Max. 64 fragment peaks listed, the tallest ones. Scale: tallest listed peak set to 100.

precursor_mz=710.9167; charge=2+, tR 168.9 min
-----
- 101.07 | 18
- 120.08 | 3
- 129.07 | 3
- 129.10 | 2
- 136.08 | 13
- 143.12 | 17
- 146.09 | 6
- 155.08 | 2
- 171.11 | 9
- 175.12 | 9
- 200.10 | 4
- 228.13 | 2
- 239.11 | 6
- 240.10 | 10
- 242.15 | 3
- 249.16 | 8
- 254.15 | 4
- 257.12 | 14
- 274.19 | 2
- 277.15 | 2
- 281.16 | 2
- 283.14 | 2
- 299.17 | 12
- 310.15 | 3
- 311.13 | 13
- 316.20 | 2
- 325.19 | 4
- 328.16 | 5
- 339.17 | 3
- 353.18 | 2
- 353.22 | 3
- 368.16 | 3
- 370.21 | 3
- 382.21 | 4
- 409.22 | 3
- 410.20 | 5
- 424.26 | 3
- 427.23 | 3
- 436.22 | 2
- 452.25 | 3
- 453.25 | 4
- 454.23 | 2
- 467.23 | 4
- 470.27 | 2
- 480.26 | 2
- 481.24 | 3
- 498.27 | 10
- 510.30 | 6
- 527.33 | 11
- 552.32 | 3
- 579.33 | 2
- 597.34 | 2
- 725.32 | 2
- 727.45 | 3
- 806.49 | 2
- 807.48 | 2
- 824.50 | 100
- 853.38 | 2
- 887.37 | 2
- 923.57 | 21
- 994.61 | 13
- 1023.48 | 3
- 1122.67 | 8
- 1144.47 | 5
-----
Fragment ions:
y1: 175.12
y2: 274.19
y5: 527.33
y7: 727.45
y8: 824.50
y9: 923.57
y10: 994.61
y11: 1122.67
b2: 171.11
b3: 299.17
b4: 427.23
b5: 498.27
b6: 597.34
y5-NH3: 510.30
y8-H2O: 806.49
y8-NH3: 807.48
b3-H2O: 281.16
b4-H2O: 409.22
b4-NH3: 410.20
b5-H2O: 480.26
b5-NH3: 481.24
b6-H2O: 579.33
a2: 143.12
a5: 470.27
internal-PG: 155.08
internal-QA: 200.10
internal-IQ: 242.15
internal-PGV: 254.15
internal-QQ: 257.12
internal-QQA: 328.16
internal-PGVV: 353.22
internal-IQQ: 370.21
internal-PSLPG: 452.25
immonium Q: 101.07
Best hit: GIQQAVPSLPGVVR 99%
Modifications: none
Molecular formula: C63H109N19O18
Monoisotopic mass: 1419.8198 Da
Cleavages seen: 9 of 13
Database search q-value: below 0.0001
Observed mass: 1419.819 Da
Residues the ladder does not order: G1-I2, S8-L9, P10-V12

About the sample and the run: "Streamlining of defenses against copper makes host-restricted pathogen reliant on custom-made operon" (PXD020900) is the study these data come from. The analysed material came from Bordetella bronchiseptica. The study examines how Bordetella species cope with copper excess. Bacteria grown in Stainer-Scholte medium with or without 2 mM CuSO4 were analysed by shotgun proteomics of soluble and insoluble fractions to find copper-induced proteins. Conditions of this sample: material: cells; medium: Stainer-Scholte medium. Proteins were digested with trypsin. MS used: Q Exactive.